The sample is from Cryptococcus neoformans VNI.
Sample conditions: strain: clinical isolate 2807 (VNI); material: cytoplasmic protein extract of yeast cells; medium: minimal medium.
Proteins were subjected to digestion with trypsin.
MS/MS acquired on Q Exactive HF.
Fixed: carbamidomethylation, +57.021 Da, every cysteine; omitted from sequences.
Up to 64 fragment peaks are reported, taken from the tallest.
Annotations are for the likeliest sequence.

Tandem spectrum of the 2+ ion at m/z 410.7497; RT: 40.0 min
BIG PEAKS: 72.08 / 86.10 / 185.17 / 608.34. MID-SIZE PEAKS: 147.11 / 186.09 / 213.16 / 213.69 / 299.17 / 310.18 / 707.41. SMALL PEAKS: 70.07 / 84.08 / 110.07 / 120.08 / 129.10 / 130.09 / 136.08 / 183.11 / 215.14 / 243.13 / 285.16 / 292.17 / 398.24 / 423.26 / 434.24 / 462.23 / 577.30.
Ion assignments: 147.11 y1 +K, 310.18 y2 +Y, 423.26 y3 +I, 608.34 y5 +GQ, 707.41 y6 +V, 213.16 b2 +LV, 398.24 b4 +GQ, 129.10 y1-H2O, 130.09 y1-NH3, 292.17 y2-H2O, 185.17 a2, 186.09 int GQ, 285.16 int VGQ, 299.17 int GQI, 462.23 int GQIY, 72.08 immonium V, 84.08 immonium K-NH3, 86.10 immonium L/I, 136.08 immonium Y
Assignment: LVGQIYK
Estimated confidence: 0.99
Molecular formula: C39H65N9O10
Calculated mass: 819.4854 Da
Error: -0.7 ppm
Explained intensity: 96%
Taxon: Cryptococcus neoformans
Order not shown by the fragments: G3-Q4